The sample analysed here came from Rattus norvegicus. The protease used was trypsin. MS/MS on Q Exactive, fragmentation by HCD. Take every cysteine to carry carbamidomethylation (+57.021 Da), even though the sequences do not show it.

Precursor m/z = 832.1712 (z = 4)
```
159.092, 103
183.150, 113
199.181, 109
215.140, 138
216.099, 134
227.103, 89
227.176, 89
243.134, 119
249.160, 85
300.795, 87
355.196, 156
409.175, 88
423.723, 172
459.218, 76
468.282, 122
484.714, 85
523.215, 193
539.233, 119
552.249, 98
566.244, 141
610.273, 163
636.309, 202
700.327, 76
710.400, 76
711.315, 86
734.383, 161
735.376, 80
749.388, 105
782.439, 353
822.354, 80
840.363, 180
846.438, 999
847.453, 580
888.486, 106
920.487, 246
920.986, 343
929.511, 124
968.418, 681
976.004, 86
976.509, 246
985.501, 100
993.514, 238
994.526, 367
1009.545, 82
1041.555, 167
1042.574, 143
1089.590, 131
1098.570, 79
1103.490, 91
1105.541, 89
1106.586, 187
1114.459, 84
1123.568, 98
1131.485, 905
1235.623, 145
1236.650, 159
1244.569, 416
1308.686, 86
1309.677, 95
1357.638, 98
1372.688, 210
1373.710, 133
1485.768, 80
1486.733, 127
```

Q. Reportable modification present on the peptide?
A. Yes, the peptide has oxidation on M25.

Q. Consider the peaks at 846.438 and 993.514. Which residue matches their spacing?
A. The gap amounts to 147.076; the matching residue is phenylalanine (F) at residue mass 147.068.

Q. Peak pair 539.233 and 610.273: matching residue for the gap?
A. Subtraction gives 71.040, which matches the residue mass of alanine (A) (71.037).

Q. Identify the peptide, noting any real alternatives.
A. TNWHATEQYIIEPEKIHELFPLLNM(ox)DK (near certain, 99%)

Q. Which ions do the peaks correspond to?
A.
409.175: y3
523.215: y4
636.309: y5
749.388: y6
846.438: y7
423.723: y7^2+
993.514: y8
1106.586: y9
1235.623: y10
1372.688: y11
1485.768: y12
920.487: y15^2+
1041.555: y17^2+
216.099: b2
539.233: b4
610.273: b5
711.315: b6
840.363: b7
968.418: b8
484.714: b8^2+
1131.485: b9
566.244: b9^2+
1244.569: b10
1357.638: b11
459.218: y4-CH4SO
782.439: y7-CH4SO
929.511: y8-CH4SO
1308.686: y11-CH4SO
734.383: y12-H2O^2+
888.486: y15-CH4SO^2+
976.004: y16-H2O^2+
976.509: y16-NH3^2+
1009.545: y17-CH4SO^2+
1089.590: y18-NH3^2+
822.354: b7-H2O
1114.459: b9-NH3
1103.490: a9
199.181: II-CO internal
215.140: IE-CO internal
227.103: EP internal
227.176: II internal
243.134: IE internal
355.196: PEK internal
468.282: PEKI internal
159.092: W immonium
920.986: y15^2+ M+1

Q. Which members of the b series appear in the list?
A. b2, b4, b5, b6, b7, b8, b9, b10 and b11.

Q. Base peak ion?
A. The ion observed at m/z 846.438 is y7. It represents the last 7 residues (PLLNMDK), charge 1+.

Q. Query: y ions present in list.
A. y3, y4, y5, y6, y7, y8, y9, y10, y11, y12, y15 and y17.

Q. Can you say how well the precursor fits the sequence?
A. A theoretical m/z of 832.1695 puts the error at +2.0 ppm.